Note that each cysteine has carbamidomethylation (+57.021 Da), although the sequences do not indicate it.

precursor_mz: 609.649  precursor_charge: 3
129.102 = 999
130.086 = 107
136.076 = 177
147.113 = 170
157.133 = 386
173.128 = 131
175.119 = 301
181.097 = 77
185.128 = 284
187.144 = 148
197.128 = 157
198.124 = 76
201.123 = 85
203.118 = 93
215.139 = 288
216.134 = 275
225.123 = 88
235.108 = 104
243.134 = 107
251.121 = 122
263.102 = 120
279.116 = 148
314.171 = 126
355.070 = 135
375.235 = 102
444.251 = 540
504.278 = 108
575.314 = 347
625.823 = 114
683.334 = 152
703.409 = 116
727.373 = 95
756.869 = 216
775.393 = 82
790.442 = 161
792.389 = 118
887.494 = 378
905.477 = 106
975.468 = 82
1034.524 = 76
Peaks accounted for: 175.12 y1, 375.24 y3, 504.28 y4, 575.31 y5, 703.41 y6, 790.44 y7, 887.49 y8, 444.25 y8^2+, 625.82 y11^2+, 683.33 y12^2+, 756.87 y13^2+
Peptide call: VSKFDFTDPSKAESIR (confidence 0.99)
Calculated monoisotopic mass: 1825.9210 Da | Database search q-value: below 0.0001 | Protein: DUF3010 domain-containing protein (VSAL_II0589, B6ERL0) | Position in protein: 32-47 | Residues the ladder does not order: V1-K3, F6-D8, S14-I15

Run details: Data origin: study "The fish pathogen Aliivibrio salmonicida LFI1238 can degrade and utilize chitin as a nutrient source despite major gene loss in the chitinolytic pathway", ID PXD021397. Sample organism: Aliivibrio salmonicida LFI1238. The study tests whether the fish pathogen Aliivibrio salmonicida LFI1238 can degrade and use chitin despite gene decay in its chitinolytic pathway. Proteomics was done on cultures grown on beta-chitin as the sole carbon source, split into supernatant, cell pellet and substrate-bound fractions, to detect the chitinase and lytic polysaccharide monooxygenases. Conditions of this sample: strain: LFI1238; medium: minimal medium with 1% beta-chitin as sole carbon source; time: mid-exponential phase. Proteins were proteolysed with trypsin. Spectra were recorded on Q Exactive using HCD fragmentation.